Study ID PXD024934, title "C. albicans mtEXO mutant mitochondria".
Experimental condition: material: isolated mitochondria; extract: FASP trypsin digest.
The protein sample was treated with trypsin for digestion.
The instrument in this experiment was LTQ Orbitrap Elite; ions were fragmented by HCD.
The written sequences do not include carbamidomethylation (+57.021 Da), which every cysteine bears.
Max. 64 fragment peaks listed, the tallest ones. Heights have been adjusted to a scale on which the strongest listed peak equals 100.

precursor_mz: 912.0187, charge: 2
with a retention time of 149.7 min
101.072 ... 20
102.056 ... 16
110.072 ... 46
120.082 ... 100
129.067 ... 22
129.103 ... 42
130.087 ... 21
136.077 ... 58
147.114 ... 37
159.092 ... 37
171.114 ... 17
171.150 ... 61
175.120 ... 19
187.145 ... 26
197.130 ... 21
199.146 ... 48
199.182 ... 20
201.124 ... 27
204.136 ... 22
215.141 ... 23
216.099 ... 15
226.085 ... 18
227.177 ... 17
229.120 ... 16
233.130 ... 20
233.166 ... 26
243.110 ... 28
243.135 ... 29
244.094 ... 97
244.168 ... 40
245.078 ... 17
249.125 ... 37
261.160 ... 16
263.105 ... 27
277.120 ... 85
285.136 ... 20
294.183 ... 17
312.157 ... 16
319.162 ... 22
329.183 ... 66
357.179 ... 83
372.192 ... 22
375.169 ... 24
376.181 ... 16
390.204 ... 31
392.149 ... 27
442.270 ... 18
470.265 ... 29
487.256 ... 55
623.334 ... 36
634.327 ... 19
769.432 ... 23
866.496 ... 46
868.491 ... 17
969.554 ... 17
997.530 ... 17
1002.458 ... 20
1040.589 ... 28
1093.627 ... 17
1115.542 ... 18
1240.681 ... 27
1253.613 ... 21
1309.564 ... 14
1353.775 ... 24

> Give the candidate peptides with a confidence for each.
GADLIIFNLPHQFLPK - very high

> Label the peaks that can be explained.
147.114 → y1
244.168 → y2
769.432 → y6
866.496 → y7
1093.627 → y9
1240.681 → y10
1353.775 → y11
129.067 → b2
244.094 → b3
357.179 → b4
470.265 → b5
129.103 → y1-18
130.087 → y1-17
226.085 → b3-18
101.072 → a2
216.099 → a3
329.183 → a4
442.270 → a5
623.334 → PHQFL internal
110.072 → H immonium
120.082 → F immonium

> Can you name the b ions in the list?
b2, b3, b4 and b5.

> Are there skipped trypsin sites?
Count: 0.

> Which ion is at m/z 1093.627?
m/z 1093.627 corresponds to y9, i.e. the last 9 residues (NLPHQFLPK), charge 1+.